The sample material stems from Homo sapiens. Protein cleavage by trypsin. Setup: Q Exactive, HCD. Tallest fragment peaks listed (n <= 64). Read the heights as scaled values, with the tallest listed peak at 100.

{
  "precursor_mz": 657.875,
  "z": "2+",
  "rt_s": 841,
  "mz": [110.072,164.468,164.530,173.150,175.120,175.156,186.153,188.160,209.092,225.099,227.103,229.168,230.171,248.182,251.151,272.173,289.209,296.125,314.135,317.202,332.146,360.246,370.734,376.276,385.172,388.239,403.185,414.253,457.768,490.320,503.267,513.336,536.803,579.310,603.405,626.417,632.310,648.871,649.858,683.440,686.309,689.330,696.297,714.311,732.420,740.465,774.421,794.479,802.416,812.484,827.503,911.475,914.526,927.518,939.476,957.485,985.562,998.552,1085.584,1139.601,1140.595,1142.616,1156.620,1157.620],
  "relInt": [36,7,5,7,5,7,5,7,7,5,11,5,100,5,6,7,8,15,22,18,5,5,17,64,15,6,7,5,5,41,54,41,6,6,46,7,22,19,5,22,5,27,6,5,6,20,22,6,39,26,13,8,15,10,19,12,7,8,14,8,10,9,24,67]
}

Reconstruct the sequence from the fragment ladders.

The precursor sits at m/z 657.875 with charge 2+, so the neutral mass is 1313.735 Da.

y-ion series, C-terminus onward, starting at 19.018 (water plus a proton):
y1 376.276: +357.258 = K(+229.16)
y2 513.336: +137.060 = H
y3 626.417: +113.081 = L/I
y4 683.440: +57.023 = G
y5 812.484: +129.044 = E
y6 927.518: +115.034 = D
y7 998.552: +71.034 = A
Remaining mass between the last y ion and MH+: 316.19 = S with the terminal +229.16

b ions, from the N-terminus, starting at a proton (1.007):
b1 317.202: +316.195 = S with the terminal +229.16
b2 388.239: +71.037 = A
b3 503.267: +115.028 = D
b4 632.310: +129.043 = E
b5 689.330: +57.020 = G
b6 802.416: +113.086 = L/I
b7 939.476: +137.060 = H
The whole peptide (MH+ - H2O) lies 357.26 above the last b ion, matching K(+229.16)

The matched peptide is [TMT6plex]-SADEGLHK[TMT6plex], calculated mass 1313.735 Da. The masses do not tell L from I, so that choice is not read from the ladders.

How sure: 0.99
Peak annotations: H immonium (110.072), intact tag (230.171), int LH (251.151), a1 (289.209), b1 (317.202), a2 (360.246), y1 (376.276), b2 (388.239), b3 (503.267), y2 (513.336), y3 (626.417), b4 (632.310), precursor-H2O²⁺ (648.871), y4 (683.440), b5 (689.330), a6 (774.421), y5-H2O (794.479), b6 (802.416), y5 (812.484), a7 (911.475), y6 (927.518), b7 (939.476), y7 (998.552)